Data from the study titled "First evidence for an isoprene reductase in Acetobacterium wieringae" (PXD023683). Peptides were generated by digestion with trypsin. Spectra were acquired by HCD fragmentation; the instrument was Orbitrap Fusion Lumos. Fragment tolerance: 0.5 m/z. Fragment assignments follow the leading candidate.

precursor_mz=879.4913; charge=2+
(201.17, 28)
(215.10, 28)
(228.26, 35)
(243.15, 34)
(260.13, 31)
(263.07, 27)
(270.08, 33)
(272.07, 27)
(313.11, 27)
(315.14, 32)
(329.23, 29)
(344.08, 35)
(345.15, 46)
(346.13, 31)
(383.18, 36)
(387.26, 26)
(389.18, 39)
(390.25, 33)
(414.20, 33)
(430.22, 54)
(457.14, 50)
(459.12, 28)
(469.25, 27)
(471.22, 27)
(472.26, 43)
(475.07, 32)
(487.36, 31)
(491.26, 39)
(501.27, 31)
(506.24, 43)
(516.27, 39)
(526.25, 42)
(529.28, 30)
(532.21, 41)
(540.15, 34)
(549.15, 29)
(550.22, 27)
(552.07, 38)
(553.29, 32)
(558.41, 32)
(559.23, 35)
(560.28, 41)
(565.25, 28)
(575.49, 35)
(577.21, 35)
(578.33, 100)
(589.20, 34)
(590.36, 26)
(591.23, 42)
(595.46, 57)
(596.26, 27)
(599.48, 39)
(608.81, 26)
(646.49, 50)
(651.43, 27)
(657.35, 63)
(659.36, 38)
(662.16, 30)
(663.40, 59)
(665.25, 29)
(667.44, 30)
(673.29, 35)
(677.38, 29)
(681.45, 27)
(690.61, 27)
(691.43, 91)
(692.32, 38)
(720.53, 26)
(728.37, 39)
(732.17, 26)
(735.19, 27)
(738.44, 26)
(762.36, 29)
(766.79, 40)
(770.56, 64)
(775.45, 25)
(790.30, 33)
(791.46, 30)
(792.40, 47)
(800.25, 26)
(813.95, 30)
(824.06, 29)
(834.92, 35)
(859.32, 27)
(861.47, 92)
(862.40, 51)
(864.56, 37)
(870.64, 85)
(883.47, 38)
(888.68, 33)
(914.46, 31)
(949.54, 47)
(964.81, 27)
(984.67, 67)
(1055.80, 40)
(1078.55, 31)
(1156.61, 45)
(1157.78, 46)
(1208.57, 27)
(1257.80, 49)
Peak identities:
ion	m/z
precursor-H2O^2+	870.64
y9	984.67
y7	770.56
y6	657.35
y12	1257.80
y11	1156.61
y10	1055.80
y8	883.47
b3	228.26
b6	501.27
y3	387.26
Matches:
#1 VAGDGTTTATLLAQAIVR	90%
Formula: C75H132N22O26
Theoretical neutral mass: 1756.9683 Da
Matched intensity: 14%
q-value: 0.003
Measured neutral mass: 1756.968 Da
Specificity: one end was not made by the enzyme
Order not shown by the fragments: V1-G3, D4-T6, A13-A15, I16-R18